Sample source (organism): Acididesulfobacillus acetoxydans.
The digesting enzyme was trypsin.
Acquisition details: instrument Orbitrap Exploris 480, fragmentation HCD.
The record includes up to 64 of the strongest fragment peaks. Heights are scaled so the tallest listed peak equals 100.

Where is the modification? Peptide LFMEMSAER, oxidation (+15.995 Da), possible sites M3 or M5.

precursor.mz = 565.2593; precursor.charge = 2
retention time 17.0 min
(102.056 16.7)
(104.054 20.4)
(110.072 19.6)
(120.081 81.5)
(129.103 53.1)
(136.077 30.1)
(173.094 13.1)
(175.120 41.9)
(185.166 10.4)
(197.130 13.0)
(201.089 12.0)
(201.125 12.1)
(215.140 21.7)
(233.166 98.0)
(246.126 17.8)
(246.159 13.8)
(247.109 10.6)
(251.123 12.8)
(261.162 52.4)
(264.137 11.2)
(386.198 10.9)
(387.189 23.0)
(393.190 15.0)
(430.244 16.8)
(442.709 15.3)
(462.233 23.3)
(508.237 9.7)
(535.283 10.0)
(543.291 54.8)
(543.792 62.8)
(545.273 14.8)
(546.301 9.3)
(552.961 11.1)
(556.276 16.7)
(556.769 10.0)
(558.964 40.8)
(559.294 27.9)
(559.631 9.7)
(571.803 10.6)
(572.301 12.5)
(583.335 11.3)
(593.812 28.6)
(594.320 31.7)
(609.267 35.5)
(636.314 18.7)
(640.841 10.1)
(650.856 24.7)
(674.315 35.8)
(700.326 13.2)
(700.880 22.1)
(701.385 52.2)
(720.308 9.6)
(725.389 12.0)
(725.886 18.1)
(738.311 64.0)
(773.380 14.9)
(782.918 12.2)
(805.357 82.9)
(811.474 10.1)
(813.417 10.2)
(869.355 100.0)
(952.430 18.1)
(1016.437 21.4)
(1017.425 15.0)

Answer: M5 (LFMEM[Oxidation]SAER). Ion(s) y5 at 609.267 and y6 at 738.311: match for M5, no match for M3.

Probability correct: 99%
Peak assignments: [(102.06, "E immonium"), (104.05, "M immonium"), (120.08, "F immonium"), (175.12, "y1"), (233.17, "a2"), (261.16, "b2"), (462.23, "y4"), (545.27, "y5-64"), (609.27, "y5"), (674.32, "y6-64"), (720.31, "y6-18"), (738.31, "y6"), (805.36, "y7-64"), (869.36, "y7"), (952.43, "y8-64"), (1016.44, "y8")]